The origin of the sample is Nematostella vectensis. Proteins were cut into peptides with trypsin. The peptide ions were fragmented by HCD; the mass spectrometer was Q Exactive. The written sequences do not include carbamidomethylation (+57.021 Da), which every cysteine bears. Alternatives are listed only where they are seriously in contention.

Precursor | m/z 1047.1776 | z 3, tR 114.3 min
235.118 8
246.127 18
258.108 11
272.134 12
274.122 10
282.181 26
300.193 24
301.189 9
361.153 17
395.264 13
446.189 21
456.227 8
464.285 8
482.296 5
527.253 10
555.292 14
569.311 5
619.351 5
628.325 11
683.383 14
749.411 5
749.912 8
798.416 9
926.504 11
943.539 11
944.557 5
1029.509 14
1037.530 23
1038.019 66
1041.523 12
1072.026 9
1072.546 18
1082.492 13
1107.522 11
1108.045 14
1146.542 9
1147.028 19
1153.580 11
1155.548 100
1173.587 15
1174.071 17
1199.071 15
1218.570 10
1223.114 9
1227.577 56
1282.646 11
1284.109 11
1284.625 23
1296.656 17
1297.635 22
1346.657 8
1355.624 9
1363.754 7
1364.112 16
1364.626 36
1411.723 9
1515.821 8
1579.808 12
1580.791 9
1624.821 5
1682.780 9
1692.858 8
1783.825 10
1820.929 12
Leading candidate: IVSICIGSPPANFTWEYYDKDKNFFK, 0.99
PTMs: only the fixed ones
Theoretical neutral mass: 3138.5161 Da
Precursor mass error: -1.6 ppm
Explained intensity: 46%
Protein's organism: Nematostella vectensis
Measured neutral mass: 3138.511 Da
Marked peaks:
246.13  int IC-CO
274.12  int IC
282.18  b3-H2O
300.19  b3
361.15  int SIC
395.26  b4-H2O
555.29  y4
683.38  y5
798.42  y6
926.50  y7
1041.52  y8
1146.54  y18-H2O++
1147.03  y18-NH3++
1155.55  y18++
1199.07  y19++
1218.57  y20-H2O++
1227.58  y20++
1284.11  y21++
1284.63  b22-NH3++
1355.62  y22-NH3++
1364.11  y22++
1682.78  y12
1783.83  y13